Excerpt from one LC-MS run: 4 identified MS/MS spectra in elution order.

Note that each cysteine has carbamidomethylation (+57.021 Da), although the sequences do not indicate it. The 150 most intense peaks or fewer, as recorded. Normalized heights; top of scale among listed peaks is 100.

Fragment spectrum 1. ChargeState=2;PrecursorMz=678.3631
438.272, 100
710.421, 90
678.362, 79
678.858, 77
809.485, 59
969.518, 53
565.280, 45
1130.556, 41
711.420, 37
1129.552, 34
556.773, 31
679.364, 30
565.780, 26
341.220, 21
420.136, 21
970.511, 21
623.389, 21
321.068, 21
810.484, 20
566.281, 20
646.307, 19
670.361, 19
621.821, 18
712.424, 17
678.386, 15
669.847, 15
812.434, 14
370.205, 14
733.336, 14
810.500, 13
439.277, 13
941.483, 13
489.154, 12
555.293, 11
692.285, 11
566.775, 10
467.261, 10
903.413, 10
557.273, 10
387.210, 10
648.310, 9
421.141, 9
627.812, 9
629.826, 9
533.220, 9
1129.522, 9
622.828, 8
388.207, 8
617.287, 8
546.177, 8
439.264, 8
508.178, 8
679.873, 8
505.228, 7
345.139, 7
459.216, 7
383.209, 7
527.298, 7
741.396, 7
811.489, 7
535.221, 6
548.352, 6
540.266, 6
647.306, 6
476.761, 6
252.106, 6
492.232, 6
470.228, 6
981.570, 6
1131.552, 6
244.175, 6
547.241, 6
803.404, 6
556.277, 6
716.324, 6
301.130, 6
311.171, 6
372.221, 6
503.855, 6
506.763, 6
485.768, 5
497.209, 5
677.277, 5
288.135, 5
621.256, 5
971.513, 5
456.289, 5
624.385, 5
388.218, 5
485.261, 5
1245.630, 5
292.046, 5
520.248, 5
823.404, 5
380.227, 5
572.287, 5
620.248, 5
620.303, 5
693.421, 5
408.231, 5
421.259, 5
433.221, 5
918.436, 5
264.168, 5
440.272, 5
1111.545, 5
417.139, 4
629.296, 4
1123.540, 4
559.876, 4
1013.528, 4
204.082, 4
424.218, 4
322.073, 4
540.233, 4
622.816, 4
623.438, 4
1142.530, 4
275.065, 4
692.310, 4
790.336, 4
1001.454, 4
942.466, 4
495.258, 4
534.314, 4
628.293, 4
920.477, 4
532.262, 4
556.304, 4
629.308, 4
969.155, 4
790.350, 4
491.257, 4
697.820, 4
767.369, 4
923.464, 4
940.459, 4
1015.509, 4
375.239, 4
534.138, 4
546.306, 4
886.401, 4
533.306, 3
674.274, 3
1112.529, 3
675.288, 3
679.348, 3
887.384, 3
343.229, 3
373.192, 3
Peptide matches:
- LICCVSGKPPPK	confident, 99%
Chemical formula: C59H102N16O16S2; Calculated monoisotopic mass: 1354.7101 Da; Precursor mass error: +1.1 ppm; Cleavages seen: 9 of 11; Order not shown by the fragments: P10-K12
Identified fragments:
m/z 438.272: y4
m/z 710.421: y7
m/z 678.362: p(2+)
m/z 678.858: p(2+) isotope
m/z 809.485: y8
m/z 969.518: y9
m/z 565.280: y10(2+)
m/z 1130.556: y10 isotope
m/z 711.420: y7 isotope
m/z 1129.552: y10
m/z 679.364: p(2+) 2nd isotope
m/z 565.780: y10(2+) isotope
m/z 341.220: y3
m/z 420.136: int(CCV)
m/z 623.389: y6
m/z 321.068: int(CC)
m/z 810.484: y8 isotope
m/z 566.281: y10(2+) 2nd isotope
m/z 646.307: b5
m/z 621.821: y11(2+)
m/z 712.424: y7 2nd isotope
m/z 669.847: p-NH3(2+)
m/z 733.336: b6
m/z 439.277: y4 isotope
m/z 387.210: b3
m/z 421.141: int(CCV) isotope
m/z 533.220: int(ICCV)
m/z 811.489: y8 2nd isotope
m/z 647.306: b5 isotope
m/z 1131.552: y10 2nd isotope
m/z 547.241: b4
m/z 556.277: y10-H2O(2+)
m/z 485.261: y9(2+)
m/z 380.227: int(GKPP)
m/z 1111.545: y10-H2O
m/z 322.073: int(CC) isotope
m/z 628.293: b5-H2O
m/z 790.350: b7
m/z 1015.509: b9
m/z 1112.529: y10-NH3

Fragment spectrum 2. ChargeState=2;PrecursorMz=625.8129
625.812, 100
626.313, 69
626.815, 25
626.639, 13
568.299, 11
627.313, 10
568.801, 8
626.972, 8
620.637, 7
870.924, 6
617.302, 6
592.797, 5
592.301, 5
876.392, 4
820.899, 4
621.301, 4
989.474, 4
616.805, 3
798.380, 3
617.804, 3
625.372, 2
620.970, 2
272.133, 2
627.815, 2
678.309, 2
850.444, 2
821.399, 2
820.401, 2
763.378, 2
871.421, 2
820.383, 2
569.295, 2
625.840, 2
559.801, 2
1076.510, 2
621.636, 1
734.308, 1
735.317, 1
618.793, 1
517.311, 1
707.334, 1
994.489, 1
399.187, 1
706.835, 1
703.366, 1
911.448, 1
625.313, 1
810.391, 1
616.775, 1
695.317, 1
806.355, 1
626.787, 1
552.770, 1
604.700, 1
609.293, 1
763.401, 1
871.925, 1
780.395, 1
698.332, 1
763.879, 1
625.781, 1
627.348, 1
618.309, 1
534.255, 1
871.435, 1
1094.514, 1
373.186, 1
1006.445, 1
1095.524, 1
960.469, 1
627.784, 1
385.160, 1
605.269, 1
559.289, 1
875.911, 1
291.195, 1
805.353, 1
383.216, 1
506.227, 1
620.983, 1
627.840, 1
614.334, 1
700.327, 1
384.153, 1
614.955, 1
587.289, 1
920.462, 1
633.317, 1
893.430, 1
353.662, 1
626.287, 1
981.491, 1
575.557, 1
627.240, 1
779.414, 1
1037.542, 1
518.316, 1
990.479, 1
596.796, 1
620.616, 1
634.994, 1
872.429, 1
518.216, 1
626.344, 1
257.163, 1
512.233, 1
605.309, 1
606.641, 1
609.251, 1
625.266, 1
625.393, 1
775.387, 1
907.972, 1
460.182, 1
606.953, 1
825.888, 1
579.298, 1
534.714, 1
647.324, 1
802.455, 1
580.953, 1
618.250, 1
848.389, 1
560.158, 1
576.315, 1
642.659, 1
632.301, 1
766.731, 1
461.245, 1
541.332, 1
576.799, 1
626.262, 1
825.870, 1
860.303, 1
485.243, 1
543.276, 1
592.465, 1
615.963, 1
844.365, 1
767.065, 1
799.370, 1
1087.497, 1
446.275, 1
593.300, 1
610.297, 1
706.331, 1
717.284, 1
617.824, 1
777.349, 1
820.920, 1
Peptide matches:
- DREFGEAAISR	confident, 99%
Chemical formula: C52H83N17O19; Calculated monoisotopic mass: 1249.6051 Da; Precursor mass error: +4.9 ppm; Cleavages seen: 10 of 10; Order not shown by the fragments: none
Identified fragments:
m/z 625.812: p(2+)
m/z 568.299: y10(2+)
m/z 568.801: y10(2+) isotope
m/z 617.302: p-NH3(2+)
m/z 876.392: b8
m/z 989.474: b9
m/z 616.805: p-H2O(2+)
m/z 617.804: p-NH3(2+) isotope
m/z 272.133: b2
m/z 850.444: y8
m/z 1076.510: b10
m/z 734.308: b6
m/z 517.311: y5
m/z 703.366: y7
m/z 618.309: p-NH3(2+) 2nd isotope
m/z 373.186: a3
m/z 605.269: b5
m/z 559.289: y10-H2O(2+)
m/z 805.353: b7
m/z 384.153: b3-NH3
m/z 518.316: y5 isotope
m/z 990.479: b9 isotope
m/z 848.389: a8
m/z 446.275: y4
m/z 717.284: b6-NH3
m/z 777.349: a7

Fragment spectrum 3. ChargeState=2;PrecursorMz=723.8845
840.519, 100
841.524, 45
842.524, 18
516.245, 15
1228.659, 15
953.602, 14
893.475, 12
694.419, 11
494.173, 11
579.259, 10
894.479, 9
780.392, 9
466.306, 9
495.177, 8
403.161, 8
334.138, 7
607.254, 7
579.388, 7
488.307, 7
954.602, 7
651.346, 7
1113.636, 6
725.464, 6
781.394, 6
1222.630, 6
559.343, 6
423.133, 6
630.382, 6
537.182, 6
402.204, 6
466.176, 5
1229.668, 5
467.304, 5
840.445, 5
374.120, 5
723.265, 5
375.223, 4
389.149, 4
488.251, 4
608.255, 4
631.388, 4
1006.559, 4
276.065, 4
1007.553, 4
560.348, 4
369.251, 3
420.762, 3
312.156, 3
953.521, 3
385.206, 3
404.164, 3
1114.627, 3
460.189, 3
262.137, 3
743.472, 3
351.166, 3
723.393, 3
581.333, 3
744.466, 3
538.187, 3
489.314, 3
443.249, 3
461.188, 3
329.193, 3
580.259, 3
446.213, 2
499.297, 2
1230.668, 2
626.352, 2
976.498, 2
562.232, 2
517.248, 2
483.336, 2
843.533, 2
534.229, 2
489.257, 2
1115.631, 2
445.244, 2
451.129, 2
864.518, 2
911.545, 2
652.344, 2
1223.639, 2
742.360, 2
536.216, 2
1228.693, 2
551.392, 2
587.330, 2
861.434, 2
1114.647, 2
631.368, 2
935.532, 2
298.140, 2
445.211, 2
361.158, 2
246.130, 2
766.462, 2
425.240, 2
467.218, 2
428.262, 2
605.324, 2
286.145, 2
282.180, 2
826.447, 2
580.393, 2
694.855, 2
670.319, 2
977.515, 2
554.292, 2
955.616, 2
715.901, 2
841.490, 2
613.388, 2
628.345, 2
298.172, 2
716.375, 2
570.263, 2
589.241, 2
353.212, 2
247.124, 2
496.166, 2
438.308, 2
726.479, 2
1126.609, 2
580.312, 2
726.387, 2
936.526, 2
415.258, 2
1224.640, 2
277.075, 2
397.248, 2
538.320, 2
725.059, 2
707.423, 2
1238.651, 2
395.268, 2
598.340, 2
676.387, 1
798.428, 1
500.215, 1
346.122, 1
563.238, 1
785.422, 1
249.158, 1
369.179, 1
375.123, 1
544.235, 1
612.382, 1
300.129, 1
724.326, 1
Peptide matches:
- AFDCLPLAALIDK	confident, 99%
Chemical formula: C66H107N15O19S; Calculated monoisotopic mass: 1445.7588 Da; Precursor mass error: -3.0 ppm; Cleavages seen: 10 of 12; Order not shown by the fragments: A1-F2, D12-K13
Identified fragments:
m/z 840.519: y8
m/z 841.524: y8 isotope
m/z 842.524: y8 2nd isotope
m/z 1228.659: y11
m/z 953.602: y9
m/z 494.173: b4
m/z 579.259: a5
m/z 466.306: int(PLAAL)
m/z 334.138: b3
m/z 607.254: b5
m/z 579.388: int(PLAALI)
m/z 488.307: y4
m/z 954.602: y9 isotope
m/z 1113.636: y10
m/z 559.343: y5
m/z 423.133: int(FDC)
m/z 630.382: y6
m/z 466.176: a4
m/z 1229.668: y11 isotope
m/z 375.223: y3
m/z 389.149: int(DCL)
m/z 608.255: b5 isotope
m/z 631.388: y6 isotope
m/z 276.065: int(DC)
m/z 560.348: y5 isotope
m/z 369.251: int(LAAL)
m/z 420.762: y8(2+)
m/z 262.137: y2
m/z 743.472: y7
m/z 489.314: y4 isotope
m/z 580.259: a5 isotope
m/z 1230.668: y11 2nd isotope
m/z 843.533: y8 3rd isotope
m/z 536.216: int(FDCL)
m/z 1114.647: y10 isotope
m/z 282.180: int(PLA)
m/z 580.393: int(PLAALI) isotope
m/z 589.241: b5-H2O
m/z 395.268: int(LPLA)

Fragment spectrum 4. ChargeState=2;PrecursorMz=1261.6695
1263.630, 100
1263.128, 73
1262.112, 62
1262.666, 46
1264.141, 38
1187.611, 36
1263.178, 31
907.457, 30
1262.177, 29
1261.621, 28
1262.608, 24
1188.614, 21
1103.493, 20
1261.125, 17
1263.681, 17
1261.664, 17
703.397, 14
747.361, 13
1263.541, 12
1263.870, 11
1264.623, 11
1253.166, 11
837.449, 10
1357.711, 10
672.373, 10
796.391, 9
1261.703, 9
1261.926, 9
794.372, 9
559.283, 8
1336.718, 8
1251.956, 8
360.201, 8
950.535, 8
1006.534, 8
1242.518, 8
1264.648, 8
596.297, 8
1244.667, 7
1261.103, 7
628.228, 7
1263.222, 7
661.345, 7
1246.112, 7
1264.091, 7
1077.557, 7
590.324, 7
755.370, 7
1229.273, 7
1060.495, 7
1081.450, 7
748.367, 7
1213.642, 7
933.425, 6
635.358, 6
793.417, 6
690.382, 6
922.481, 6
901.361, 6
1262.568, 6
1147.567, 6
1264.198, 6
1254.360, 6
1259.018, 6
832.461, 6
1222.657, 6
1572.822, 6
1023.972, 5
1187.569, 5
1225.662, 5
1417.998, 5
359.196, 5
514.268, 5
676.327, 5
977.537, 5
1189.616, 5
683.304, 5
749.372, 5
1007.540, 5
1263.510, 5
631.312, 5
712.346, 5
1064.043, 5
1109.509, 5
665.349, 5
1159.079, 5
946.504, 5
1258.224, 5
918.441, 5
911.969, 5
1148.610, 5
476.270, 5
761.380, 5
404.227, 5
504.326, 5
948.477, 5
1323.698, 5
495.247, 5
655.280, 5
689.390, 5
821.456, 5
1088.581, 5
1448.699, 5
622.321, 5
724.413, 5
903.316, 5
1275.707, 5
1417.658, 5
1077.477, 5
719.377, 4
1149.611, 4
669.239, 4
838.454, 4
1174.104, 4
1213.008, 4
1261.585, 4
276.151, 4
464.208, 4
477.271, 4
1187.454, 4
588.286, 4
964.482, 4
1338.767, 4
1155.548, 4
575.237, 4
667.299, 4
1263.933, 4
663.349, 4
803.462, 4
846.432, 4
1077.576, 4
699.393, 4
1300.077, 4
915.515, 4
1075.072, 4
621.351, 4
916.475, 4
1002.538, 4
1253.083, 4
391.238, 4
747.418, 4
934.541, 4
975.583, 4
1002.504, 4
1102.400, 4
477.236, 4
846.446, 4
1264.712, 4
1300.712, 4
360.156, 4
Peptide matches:
- NFLTTLFLSQGIPMLVAGDELSR	probable, 90%
Chemical formula: C114H184N28O34S; Calculated monoisotopic mass: 2521.3250 Da; Precursor mass error: -0.2 ppm; Cleavages seen: 9 of 22; Order not shown by the fragments: N1-L6, S9-Q10, P13-L15, G18-R23
Identified fragments:
m/z 1187.611: y11
m/z 1188.614: y11 isotope
m/z 1261.664: p(2+)
m/z 747.361: y7
m/z 1253.166: p-NH3(2+)
m/z 837.449: b7
m/z 1357.711: y13
m/z 672.373: b6-H2O
m/z 559.283: b5-H2O
m/z 950.535: b8
m/z 748.367: y7 isotope
m/z 690.382: b6
m/z 1222.657: b11
m/z 1572.822: y15
m/z 676.327: y6
m/z 1189.616: y11 2nd isotope
m/z 749.372: y7 2nd isotope
m/z 1148.610: b10-NH3
m/z 1149.611: b10-NH3 isotope
m/z 838.454: b7 isotope
m/z 846.432: y8
m/z 1300.712: y12

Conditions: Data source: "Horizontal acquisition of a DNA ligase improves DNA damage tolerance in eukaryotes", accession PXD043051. The sample analysed here came from Adineta vaga. Experimental condition: material: whole animal soluble protein extract. The sample was digested using trypsin. The peptides were measured on timsTOF Pro.